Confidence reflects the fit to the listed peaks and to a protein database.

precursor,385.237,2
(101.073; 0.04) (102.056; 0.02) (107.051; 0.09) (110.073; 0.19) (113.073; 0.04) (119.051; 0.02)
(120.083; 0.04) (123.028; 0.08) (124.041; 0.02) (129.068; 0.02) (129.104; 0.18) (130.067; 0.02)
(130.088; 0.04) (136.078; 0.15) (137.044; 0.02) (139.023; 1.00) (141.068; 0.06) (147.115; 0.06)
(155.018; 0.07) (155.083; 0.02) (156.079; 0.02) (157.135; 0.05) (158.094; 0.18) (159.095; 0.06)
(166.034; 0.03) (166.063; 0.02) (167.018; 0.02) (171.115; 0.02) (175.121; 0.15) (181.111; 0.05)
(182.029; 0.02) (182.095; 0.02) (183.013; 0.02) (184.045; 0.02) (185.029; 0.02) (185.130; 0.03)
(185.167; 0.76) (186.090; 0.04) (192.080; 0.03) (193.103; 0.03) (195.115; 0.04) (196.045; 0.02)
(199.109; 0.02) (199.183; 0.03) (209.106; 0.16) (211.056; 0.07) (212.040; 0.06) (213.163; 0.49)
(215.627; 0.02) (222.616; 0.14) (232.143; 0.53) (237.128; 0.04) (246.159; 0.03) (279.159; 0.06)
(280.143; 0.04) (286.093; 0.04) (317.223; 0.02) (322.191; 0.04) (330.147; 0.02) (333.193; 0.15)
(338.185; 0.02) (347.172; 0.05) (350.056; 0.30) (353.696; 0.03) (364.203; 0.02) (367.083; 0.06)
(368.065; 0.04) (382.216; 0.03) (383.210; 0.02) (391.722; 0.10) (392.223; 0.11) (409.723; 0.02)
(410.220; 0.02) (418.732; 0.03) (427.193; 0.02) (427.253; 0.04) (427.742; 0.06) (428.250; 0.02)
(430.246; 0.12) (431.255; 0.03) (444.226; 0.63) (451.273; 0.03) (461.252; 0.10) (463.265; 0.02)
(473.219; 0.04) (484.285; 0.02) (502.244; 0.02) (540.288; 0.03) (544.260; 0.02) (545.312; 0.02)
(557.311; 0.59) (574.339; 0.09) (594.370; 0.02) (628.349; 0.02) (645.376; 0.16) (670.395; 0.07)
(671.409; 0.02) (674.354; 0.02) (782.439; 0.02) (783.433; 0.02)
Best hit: VILPDGR
Posterior probability: 0.99
PTMs: none
Molecular formula: C34H60N10O10
Monoisotopic mass: 768.4494 Da
Intensity explained: 42%
Observed mass: 768.459 Da
Peak annotations:
185.167 → a2
444.226 → y4
557.311 → y5
232.143 → y2
213.163 → b2
158.094 → y1-NH3
175.121 → y1
222.616 → y4++
670.395 → y6
279.159 → y5++
347.172 → y3
540.288 → y5-NH3
330.147 → y3-NH3

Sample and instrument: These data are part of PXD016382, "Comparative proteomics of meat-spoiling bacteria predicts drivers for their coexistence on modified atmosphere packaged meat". The sample: material: bacterial cells; medium: meat simulation medium; time: exponential growth phase. Protein digestion was performed with trypsin. Acquisition details: instrument Q Exactive HF-X, fragmentation HCD.